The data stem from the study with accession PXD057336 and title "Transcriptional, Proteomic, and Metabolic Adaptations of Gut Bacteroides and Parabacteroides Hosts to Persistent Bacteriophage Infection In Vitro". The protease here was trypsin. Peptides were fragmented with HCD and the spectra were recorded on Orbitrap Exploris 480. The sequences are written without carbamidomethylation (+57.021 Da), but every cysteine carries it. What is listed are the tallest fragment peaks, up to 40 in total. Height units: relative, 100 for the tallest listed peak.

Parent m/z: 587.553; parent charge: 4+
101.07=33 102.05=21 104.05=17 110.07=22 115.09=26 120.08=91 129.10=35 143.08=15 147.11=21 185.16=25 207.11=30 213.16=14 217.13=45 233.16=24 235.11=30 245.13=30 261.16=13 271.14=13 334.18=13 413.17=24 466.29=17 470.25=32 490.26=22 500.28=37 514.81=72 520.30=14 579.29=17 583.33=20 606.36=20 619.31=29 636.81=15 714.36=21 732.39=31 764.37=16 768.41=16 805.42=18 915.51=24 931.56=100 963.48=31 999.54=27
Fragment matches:
y4 470.25
y5 +L 583.33
y7 +NA 768.41
y11^2 636.81
b2 +AA 143.08
b3 +Q 271.14
a2 115.09
imm. Q 101.07
imm. E 102.05
imm. M 104.05
imm. H 110.07
imm. F 120.08
Likeliest peptide: AAQLLNDLHVPFEMNALSAHR (good)
PTMs: none; Chemical formula: C103H163N31O30S; Monoisotopic mass: 2346.1903 Da; Cleavages seen: 6 of 20; Taxon: Bacteroides intestinalis; Observed mass: 2346.183 Da
Apparently also in the isolation window: SFVMADIPGIIEGASAGK/3 at m/z 588.31, with y1 147.11, b2 235.11, b3 334.18, y6 490.26, y7 619.31, y8 732.39, y11 999.54